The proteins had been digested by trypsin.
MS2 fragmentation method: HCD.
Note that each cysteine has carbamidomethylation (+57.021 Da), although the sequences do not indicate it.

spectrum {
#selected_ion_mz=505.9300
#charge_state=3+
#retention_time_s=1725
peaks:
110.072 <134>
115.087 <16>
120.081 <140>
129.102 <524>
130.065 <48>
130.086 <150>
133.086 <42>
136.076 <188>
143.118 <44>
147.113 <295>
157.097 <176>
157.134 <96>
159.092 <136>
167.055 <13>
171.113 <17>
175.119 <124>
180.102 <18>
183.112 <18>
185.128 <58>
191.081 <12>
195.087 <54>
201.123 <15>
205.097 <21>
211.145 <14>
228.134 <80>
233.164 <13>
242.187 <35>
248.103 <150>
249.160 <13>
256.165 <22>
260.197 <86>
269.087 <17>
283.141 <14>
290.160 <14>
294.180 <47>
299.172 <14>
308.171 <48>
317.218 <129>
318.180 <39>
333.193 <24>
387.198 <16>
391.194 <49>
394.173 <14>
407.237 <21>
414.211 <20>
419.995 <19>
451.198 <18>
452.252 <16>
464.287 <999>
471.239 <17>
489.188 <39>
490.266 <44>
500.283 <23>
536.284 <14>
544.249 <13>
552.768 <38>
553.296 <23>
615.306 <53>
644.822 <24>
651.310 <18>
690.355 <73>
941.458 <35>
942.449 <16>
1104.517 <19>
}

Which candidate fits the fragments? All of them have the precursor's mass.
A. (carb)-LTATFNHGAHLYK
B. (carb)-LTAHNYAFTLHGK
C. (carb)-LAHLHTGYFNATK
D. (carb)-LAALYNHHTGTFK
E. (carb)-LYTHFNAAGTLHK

D

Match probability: 0.99
Ion assignments: {"y1": 147.113, "y2": 294.180, "y4": 452.252, "y5": 553.296, "y6": 690.355, "y7++": 414.211, "y8": 941.458, "y8++": 471.239, "y9": 1104.517, "y9++": 552.768, "y11++": 644.822, "b1": 157.097, "b2": 228.134, "b3": 299.172, "y1-NH3": 130.086, "y9-NH3++": 544.249, "a1": 129.102, "internal AL-CO": 157.134, "internal AL": 185.128, "internal AAL": 256.165, "internal LYN": 391.194, "immonium H": 110.072, "immonium F": 120.081, "immonium Y": 136.076}